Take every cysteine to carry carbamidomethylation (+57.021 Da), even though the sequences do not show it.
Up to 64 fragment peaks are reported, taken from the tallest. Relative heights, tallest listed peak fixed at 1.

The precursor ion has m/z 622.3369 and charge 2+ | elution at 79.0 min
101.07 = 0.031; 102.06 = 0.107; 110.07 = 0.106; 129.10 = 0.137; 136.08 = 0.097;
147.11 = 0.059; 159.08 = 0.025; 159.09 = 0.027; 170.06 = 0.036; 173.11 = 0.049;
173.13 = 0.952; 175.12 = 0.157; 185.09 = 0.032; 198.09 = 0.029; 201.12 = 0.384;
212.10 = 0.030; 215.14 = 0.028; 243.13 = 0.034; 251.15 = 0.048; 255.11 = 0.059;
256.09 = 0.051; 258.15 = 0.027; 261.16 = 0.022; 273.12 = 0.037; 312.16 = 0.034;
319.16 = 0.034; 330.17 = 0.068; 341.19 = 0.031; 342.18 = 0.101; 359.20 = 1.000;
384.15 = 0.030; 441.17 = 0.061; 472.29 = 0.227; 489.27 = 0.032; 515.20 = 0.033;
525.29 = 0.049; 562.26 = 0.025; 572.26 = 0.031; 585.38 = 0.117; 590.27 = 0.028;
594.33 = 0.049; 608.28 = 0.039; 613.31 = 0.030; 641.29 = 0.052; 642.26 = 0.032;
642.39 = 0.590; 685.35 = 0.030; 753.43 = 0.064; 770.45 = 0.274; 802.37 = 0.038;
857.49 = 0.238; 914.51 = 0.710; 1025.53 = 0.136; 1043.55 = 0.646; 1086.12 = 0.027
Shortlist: {"SLEGSQGLIPSR": "high, 99%"}
PTMs: none
Formula: C52H90N16O19
Calculated mass: 1242.6568 Da
Share of listed intensity explained: 82%
Protein: Mitochondrial import inner membrane translocase subunit TIM23 (TIM23, P32897)
Location: 80-91
Organism: Saccharomyces cerevisiae
Observed mass: 1242.659 Da
Residues whose order the peaks leave open: S1-L2, P10-S11
Ion assignments: y1 = 175.12, y3 = 359.20, y4 = 472.29, y5 = 585.38, y6 = 642.39, y7 = 770.45, y8 = 857.49, y9 = 914.51, y10 = 1043.55, b2 = 201.12, b3 = 330.17, y3-18 = 341.19, y3-17 = 342.18, y7-17 = 753.43, y10-18 = 1025.53, b3-18 = 312.16, b7-18 = 641.29, a2 = 173.13, internal-PS = 185.09, internal-LE-28 = 215.14, internal-LE = 243.13, internal-GSQ-18 = 255.11, internal-GSQ = 273.12, imm Q = 101.07, imm E = 102.06

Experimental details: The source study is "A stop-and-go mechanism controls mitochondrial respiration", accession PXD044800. The biological material was derived from Saccharomyces cerevisiae. Mitochondria solubilised in digitonin for blue-native PAGE slices, or in Laemmli buffer for SDS-PAGE sections; in-gel tryptic digestion; nano-LC C18 reversed phase; Orbitrap Exploris 480, positive mode, data-dependent HCD MS/MS, label-free. Sample conditions: material: mitochondria. Digestion of the proteins employed trypsin. The measurements were made on Orbitrap Exploris 480.